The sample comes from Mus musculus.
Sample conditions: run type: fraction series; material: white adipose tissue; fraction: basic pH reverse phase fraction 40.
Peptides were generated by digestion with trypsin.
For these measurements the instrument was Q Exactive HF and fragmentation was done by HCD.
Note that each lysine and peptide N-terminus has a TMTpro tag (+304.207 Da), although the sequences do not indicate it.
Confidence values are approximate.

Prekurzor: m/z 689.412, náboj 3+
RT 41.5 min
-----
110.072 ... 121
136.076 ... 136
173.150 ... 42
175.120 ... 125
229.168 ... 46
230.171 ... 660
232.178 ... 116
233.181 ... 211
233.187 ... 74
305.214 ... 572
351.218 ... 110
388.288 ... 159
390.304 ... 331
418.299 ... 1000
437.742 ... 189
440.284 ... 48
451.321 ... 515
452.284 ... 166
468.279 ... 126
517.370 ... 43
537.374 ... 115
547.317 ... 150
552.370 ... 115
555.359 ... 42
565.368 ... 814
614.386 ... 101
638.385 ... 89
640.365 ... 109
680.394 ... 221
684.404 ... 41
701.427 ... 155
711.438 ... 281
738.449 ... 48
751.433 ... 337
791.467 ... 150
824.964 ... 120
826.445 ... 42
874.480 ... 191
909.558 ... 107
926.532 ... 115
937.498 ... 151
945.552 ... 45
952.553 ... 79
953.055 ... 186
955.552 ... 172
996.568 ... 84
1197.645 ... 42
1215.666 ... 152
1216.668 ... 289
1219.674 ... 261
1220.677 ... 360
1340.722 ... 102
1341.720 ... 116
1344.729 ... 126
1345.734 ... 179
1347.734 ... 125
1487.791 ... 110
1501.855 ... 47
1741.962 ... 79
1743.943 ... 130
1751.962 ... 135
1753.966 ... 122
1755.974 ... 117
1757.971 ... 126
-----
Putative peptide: LFPEYKDNK (almost certain, 99%)
Modifications: only the fixed ones
Share of listed intensity explained: 40%
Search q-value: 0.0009
Protein's organism: Mus musculus
Measured neutral mass: 2065.214 Da
Residues the ladder does not order: P3-E4, Y5-K6
Assignments:
418.299,b1
565.368,b2
305.214,cleaved tag
451.321,y1
751.433,b7^2+
390.304,a1
680.394,y3
937.498,PEYKD internal
791.467,b4
136.076,Y immonium
824.964,y8^2+
537.374,a2
638.385,y5^2+
1501.855,b7